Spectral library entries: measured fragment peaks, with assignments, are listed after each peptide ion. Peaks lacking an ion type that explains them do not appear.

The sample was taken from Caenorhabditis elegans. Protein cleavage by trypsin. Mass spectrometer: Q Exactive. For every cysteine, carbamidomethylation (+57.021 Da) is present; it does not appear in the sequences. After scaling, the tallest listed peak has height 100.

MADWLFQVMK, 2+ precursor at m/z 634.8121
peak 104.053 / 100.00 "M immonium"
peak 120.081 / 44.80 "F immonium"
peak 159.092 / 29.76 "W immonium"
peak 175.090 / 74.76 "a2"
peak 203.085 / 40.60 "b2"
peak 274.119 / 18.86 "int(DW-CO)"
peak 278.152 / 17.31 "y2"
peak 302.113 / 20.23 "int(DW)"
peak 318.111 / 46.88 "b3"
peak 373.151 / 5.89 "int(ADW)"
peak 375.202 / 15.66 "int(FQV)"
peak 377.221 / 17.70 "y3"
peak 389.219 / 10.81 "int(LFQ)"
peak 415.196 / 10.09 "int(DWL)"
peak 488.252 / 3.64 "y4-NH3"
peak 505.281 / 14.21 "y4"
peak 652.348 / 53.03 "y5"
peak 765.432 / 28.27 "y6"
peak 951.506 / 17.07 "y7"
peak 1066.537 / 25.00 "y8"
Confidence: 99%